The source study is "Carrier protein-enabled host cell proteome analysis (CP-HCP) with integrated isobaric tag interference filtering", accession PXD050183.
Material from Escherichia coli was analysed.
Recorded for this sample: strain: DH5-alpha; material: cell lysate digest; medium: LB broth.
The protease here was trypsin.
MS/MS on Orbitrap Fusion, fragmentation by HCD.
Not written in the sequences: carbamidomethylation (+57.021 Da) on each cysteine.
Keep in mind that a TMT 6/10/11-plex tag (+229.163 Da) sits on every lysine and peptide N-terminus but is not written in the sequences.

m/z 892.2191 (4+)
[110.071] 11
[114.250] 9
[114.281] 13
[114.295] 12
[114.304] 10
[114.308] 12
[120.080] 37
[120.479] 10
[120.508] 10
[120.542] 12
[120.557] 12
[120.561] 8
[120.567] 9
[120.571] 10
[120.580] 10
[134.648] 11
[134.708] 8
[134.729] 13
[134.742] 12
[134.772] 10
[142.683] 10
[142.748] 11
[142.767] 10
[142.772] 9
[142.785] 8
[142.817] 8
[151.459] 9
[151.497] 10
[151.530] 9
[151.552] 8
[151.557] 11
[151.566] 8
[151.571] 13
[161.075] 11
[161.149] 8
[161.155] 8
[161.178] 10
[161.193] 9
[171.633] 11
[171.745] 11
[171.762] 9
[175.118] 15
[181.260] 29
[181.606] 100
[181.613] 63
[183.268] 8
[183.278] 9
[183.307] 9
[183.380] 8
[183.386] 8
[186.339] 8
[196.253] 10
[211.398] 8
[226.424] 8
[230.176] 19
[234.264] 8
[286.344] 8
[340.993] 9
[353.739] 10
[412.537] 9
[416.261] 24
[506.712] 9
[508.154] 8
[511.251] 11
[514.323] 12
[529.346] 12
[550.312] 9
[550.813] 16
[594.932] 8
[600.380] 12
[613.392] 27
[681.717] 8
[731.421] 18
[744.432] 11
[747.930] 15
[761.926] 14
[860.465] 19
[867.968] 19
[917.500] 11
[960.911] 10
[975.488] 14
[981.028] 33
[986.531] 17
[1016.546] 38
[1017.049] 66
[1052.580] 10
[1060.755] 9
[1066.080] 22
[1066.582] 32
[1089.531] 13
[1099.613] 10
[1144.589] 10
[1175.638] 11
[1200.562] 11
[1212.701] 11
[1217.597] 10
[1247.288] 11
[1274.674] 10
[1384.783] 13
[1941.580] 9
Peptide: GLNVMQNLLTAHPDVQAVFAQNDEMALGALR [almost certain]
Modified residues: only the fixed ones
Chemical formula: C152[13C]4H254N43[15N]O47S2
Calculated mass: 3564.8384 Da
Precursor mass error: +2.5 ppm
Intensity explained: 35%
Cleavages seen: 19 of 30
Protein match: Ribose import binding protein RbsB (rbsB, P02925)
Position in protein: 194-224
Neutral mass: 3564.847 Da
Order taken from the database: G1-N3, Q6-N7, T10-A11, H12-Q16, F19-A20, G28-L30
Assignments:
* 175.12 = y1
* 416.26 = y4
* 529.35 = y5
* 600.38 = y6
* 731.42 = y7
* 860.47 = y8
* 975.49 = y9
* 1089.53 = y10
* 1217.60 = y11
* 514.32 = b3
* 613.39 = b4
* 744.43 = b5
* 986.53 = b7
* 1099.61 = b8
* 1212.70 = b9
* 1384.78 = b11
* 981.03 = b16++
* 1016.55 = b17++
* 1066.08 = b18++
* 1200.56 = y11-NH3
* 511.25 = PDVQA internal
* 110.07 = immonium H
* 120.08 = immonium F
* 1017.05 = b17++ 13C
* 1066.58 = b18++ 13C